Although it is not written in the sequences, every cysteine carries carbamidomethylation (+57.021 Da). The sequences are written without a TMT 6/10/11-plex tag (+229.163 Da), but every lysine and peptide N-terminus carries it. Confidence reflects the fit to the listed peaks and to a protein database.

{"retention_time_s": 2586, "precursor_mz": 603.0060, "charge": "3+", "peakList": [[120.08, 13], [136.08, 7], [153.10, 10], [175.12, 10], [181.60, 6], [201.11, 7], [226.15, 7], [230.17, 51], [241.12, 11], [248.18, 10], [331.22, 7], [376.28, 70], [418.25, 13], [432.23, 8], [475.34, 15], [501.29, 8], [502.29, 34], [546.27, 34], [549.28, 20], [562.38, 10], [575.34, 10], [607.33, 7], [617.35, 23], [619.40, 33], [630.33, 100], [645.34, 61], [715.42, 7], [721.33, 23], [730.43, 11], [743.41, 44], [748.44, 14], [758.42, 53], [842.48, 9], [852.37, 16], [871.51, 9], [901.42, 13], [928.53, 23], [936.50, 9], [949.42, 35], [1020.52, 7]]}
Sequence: SDNVLLGMEGSVK [very high]
Elemental formula: C72[13C]8H137N17[15N]2O25S
Precursor error: -0.1 ppm
Matched intensity: 49%
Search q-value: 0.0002
Protein's organism: Rattus norvegicus
Assignments:
376.28	y_1
475.34	y_2
562.38	y_3
619.40	y_4
748.44	y_5
936.50	y_7
432.23	b_2
546.27	b_3
645.34	b_4
758.42	b_5
871.51	b_6
928.53	b_7
730.43	y_5-H2O
617.35	a_4
230.17	intact tag

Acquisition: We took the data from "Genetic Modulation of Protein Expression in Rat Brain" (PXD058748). Sample origin: Rattus norvegicus. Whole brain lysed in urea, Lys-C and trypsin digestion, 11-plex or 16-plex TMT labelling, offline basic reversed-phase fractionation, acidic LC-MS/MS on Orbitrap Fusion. Protein cleavage by trypsin. Peptides were fragmented with HCD and the spectra were recorded on Orbitrap Fusion.